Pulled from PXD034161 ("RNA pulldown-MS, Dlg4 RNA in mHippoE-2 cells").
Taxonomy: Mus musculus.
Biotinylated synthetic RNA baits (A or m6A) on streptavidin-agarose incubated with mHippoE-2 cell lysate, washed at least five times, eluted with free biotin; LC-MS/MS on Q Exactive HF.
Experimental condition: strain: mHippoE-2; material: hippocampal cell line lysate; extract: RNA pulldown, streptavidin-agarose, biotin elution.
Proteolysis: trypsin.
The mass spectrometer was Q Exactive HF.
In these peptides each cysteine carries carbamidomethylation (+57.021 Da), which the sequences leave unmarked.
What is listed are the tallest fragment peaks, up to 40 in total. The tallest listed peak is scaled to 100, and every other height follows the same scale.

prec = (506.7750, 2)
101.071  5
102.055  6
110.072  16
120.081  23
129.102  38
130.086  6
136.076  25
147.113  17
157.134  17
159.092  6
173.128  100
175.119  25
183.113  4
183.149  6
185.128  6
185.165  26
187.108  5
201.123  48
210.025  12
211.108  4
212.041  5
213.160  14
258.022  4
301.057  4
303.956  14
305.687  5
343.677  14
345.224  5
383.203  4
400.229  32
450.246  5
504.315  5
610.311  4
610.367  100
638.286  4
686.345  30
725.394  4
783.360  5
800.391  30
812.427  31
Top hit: SLSDPIPQR, 99%
Mods: none; Elemental formula: C43H73N13O15; Bonds covered: 5 of 8; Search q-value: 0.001; Protein match: Rho guanine nucleotide exchange factor 17 (Arhgef17, Q80U35); Species: Mus musculus; Precursor neutral mass: 1011.535 Da; Residues whose order the peaks leave open: S1-L2, P5-I6, P7-Q8
Ion assignments: 173.128 [a2+], 610.367 [y5+], 201.123 [b2+], 400.229 [y3+], 812.427 [y7+], 175.119 [y1+], 305.687 [y5++], 101.071 [Q immonium], 183.113 [b2-H2O+], 725.394 [y6+], 383.203 [y3-NH3+]